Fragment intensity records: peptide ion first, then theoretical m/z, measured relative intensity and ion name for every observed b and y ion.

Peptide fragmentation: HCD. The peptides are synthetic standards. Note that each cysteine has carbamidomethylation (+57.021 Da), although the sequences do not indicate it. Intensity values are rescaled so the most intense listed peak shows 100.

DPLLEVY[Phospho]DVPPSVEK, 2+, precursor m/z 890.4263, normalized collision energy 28
147.113; 4 y1
213.087; 5 b2
326.171; 50 b3
439.255; 22 b4
559.309; 6 y5
568.298; 27 b5
656.361; 100 y6
667.366; 15 b6
755.430; 15 y7
870.457; 7 y8
910.396; 5 b7
1025.423; 8 b8
1113.486; 18 y9
1124.491; 23 b9
1212.555; 29 y10
1341.597; 18 y11
1454.681; 13 y12

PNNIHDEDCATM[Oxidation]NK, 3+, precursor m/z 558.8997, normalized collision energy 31
147.113; 24 y1
212.103; 33 b2
261.156; 28 y2
288.648; 40 b5++
326.146; 33 b3
346.162; 63 b6++
370.657; 8 y6++
408.191; 15 y3
410.683; 38 b7++
439.230; 29 b4
468.196; 65 b8++
509.239; 43 y4
548.212; 22 b9++
576.289; 12 b5
580.276; 47 y5
583.730; 12 b10++
618.735; 35 y10++
634.254; 10 b11++
675.277; 10 y11++
691.316; 10 b6
732.298; 31 y12++
740.307; 38 y6
789.320; 100 y13++
855.333; 28 y7
935.385; 9 b8
984.376; 14 y8
1099.403; 25 y9
1236.462; 11 y10

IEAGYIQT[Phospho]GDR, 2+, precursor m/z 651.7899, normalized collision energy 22
175.119; 4 y1
243.134; 90 b2
314.171; 20 b3
347.167; 13 y3
371.193; 11 b4
466.697; 6 y7++
528.181; 6 y4
530.727; 51 y9++
534.256; 18 b5
595.248; 18 y10++
647.340; 12 b6
656.240; 25 y5
769.324; 38 y6
932.387; 18 y7
989.409; 46 y8
1060.446; 100 y9
1189.489; 8 y10

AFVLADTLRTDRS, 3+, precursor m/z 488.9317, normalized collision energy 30
106.050; 3 y1
219.113; 27 b2
262.151; 6 y2
318.181; 6 b3
424.733; 16 y7++
482.246; 5 y8++
517.765; 33 y9++
574.307; 85 y10++
623.841; 100 y11++
697.375; 5 y12++

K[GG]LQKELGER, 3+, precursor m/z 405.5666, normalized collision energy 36
175.119; 40 y1
304.162; 6 y2
361.183; 100 y3
474.267; 70 y4
486.777; 1 y8++
603.310; 34 y5
612.383; 2 b4
731.405; 8 y6
741.425; 3 b5
859.463; 4 y7
972.547; 3 y8

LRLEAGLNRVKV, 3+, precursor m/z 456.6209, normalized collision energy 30
118.086; 24 y1
173.128; 2 y3++
246.181; 11 y2
256.663; 3 b4++
270.192; 3 b2
292.182; 3 b5++
308.200; 1 y5++
320.692; 2 b6++
345.250; 2 y3
364.742; 4 y6++
383.277; 3 b3
393.253; 6 y7++
428.772; 6 y8++
501.351; 3 y4
512.319; 65 b4
549.835; 3 y10++
561.841; 25 b10++
583.356; 11 b5
615.394; 30 y5
625.888; 100 b11++
627.886; 3 y11++
640.378; 57 b6
728.478; 5 y6
753.462; 6 b7
785.499; 7 y7
856.536; 2 y8

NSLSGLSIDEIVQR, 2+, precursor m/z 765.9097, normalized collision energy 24
175.119; 8 y1
202.082; 19 b2
303.178; 12 y2
315.166; 34 b3
402.198; 18 b4
402.246; 17 y3
459.220; 5 b5
515.330; 6 y4
536.803; 1 y9++
572.304; 14 b6
608.830; 3 y11++
644.373; 10 y5
659.336; 12 b7
665.372; 17 y12++
708.888; 4 y13++
759.400; 37 y6
772.420; 1 b8
872.484; 28 y7
887.447; 2 b9
959.516; 100 y8
1016.490; 4 b10
1072.600; 18 y9
1129.621; 51 y10
1216.653; 87 y11
1228.642; 3 b12
1329.737; 10 y12

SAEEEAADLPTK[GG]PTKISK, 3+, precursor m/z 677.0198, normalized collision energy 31
147.113; 6 y1
159.076; 74 b2
234.145; 23 y2
288.119; 30 b3
337.216; 3 y6++
347.229; 6 y3
417.162; 16 b4
458.285; 4 y7++
475.324; 5 y4
508.809; 4 y8++
557.335; 100 y9++
613.877; 50 y10++
671.390; 27 y11++
673.424; 55 y6
706.909; 42 y12++
742.428; 61 y13++
806.949; 49 y14++
871.470; 51 y15++
915.562; 7 y7
935.991; 41 y16++
971.510; 4 y17++
1016.610; 12 y8
1113.663; 80 y9
1226.747; 7 y10
1341.774; 6 y11

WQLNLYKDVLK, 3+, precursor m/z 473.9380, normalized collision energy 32
147.113; 100 y1
260.197; 42 y2
301.697; 4 y5++
315.145; 21 b2
359.265; 38 y3
383.229; 10 y6++
428.229; 6 b3
439.771; 17 y7++
474.292; 94 y4
496.792; 35 y8++
531.274; 4 b8++
542.272; 6 b4
553.334; 42 y9++
602.387; 63 y5
617.364; 21 y10++
637.351; 4 b10++
655.356; 6 b5
765.451; 77 y6
878.535; 31 y7
992.578; 35 y8
1061.542; 2 b8
1105.662; 2 y9
1160.610; 2 b9

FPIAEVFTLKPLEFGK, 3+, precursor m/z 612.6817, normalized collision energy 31
147.113; 8 y1
204.134; 10 y2
245.128; 32 b2
351.203; 18 y3
358.213; 4 b3
409.742; 6 y7++
429.250; 4 b4
480.245; 7 y4
558.292; 4 b5
590.342; 8 y10++
639.876; 14 y11++
657.361; 6 b6
690.382; 62 y6
704.398; 18 y12++
739.916; 100 y13++
796.458; 67 y14++
818.477; 15 y7
844.985; 29 y15++
931.561; 8 y8
1032.609; 12 y9
1179.677; 15 y10

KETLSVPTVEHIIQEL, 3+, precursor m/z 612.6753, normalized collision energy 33
132.102; 100 y1
258.145; 18 b2
261.145; 12 y2
359.193; 6 b3
378.219; 2 b7++
389.203; 5 y3
472.277; 11 b4
478.277; 2 b9++
541.298; 16 y9++
559.309; 22 b5
589.824; 4 y10++
611.327; 94 b11++
639.359; 1 y11++
658.377; 53 b6
667.869; 49 b12++
724.411; 26 b13++
739.417; 1 y13++
788.441; 19 b14++
789.940; 1 y14++
852.962; 11 b15++
854.462; 2 y15++
856.477; 3 b8
881.473; 2 y7
955.546; 3 b9
980.541; 3 y8
1084.589; 16 b10
1178.642; 3 y10
1221.647; 3 b11

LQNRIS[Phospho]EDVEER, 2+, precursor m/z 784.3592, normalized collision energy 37
175.119; 75 y1
242.150; 25 b2
304.162; 100 y2
433.204; 12 y3
512.294; 35 b4
532.273; 80 y4
625.378; 7 b5
647.299; 24 y5
776.342; 12 y6
1036.446; 6 b8

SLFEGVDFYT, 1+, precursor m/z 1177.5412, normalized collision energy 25
201.123; 9 b2
283.129; 10 y2
348.192; 22 b3
430.197; 4 y3
477.234; 35 b4
534.256; 51 b5
545.224; 5 y4
633.324; 78 b6
644.293; 6 y5
701.314; 14 y6
748.351; 100 b7
830.357; 31 y7
895.420; 92 b8
977.425; 24 y8
1058.483; 45 b9